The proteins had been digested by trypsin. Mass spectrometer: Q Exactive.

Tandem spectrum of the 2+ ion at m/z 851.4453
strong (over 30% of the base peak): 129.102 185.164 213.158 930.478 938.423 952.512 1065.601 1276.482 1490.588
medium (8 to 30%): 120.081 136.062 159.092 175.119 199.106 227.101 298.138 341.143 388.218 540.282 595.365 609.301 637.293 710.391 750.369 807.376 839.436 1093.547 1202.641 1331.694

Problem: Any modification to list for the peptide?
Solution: No reportable modification.

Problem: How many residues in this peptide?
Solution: 14 residues in total.

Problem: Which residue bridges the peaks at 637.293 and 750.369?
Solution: A difference of 113.076 is observed; it matches leucine or isoleucine (L/I), residue mass 113.084.

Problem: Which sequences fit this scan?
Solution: LEQEHLLEDIAHVR
Certainty: very high
Could also be: none found

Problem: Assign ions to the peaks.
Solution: 175.119 is y1 +R, 595.365 is y5, 710.391 is y6 +D, 839.436 is y7 +E, 952.512 is y8 +L, 1065.601 is y9 +L, 1202.641 is y10 +H, 1331.694 is y11 +E, 637.293 is b5, 750.369 is b6 +L

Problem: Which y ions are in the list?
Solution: y1, y5, y6, y7, y8, y9, y10 and y11.

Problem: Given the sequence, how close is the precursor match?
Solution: Computed m/z 851.4496, giving -5.0 ppm error.